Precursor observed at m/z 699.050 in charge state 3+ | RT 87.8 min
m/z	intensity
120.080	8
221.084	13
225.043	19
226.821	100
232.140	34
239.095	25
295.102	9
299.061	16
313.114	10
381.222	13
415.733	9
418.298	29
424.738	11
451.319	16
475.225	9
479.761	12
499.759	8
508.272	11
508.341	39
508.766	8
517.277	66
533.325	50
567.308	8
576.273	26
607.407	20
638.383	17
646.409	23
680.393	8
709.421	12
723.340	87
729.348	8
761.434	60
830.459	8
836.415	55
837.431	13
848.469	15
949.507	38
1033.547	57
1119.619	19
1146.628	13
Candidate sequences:
- (tmtpro)-LDIDSQGLLLFTQDGR (0.99)
Modified residues: a TMTpro tag on the N-terminus; Monoisotopic mass: 2094.1282 Da; Cleavages seen: 12 of 15; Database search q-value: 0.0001; From protein: Pseudouridylate synthase (rsuA2, Q6MLP0); Species: Bdellovibrio bacteriovorus; Observed mass: 2094.128 Da; Residues the ladder does not order: Q13-D14, G15-R16
Ion assignments: 723.340 -> y6, 761.434 -> b4, 1033.547 -> b7, 533.325 -> b2, 949.507 -> y8, 232.140 -> y2, 418.298 -> b1, 576.273 -> y5, 646.409 -> b3, 1119.619 -> y10, 848.469 -> b5, 1146.628 -> b8, 475.225 -> y4, 120.080 -> immonium F, 830.459 -> b5-H2O

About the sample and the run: Species of origin: Bdellovibrio bacteriovorus HD100. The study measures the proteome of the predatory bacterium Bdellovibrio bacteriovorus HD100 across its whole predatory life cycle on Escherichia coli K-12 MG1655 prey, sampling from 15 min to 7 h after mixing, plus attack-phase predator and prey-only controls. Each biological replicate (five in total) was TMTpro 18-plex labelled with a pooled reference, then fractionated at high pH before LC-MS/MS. Sample conditions: strain: HD100 and K-12 MG1655; material: cell pellet; genotype: wild type; medium: Ca/HEPES buffer. Digestion of the proteins employed trypsin. The spectra were recorded on Orbitrap Fusion Lumos.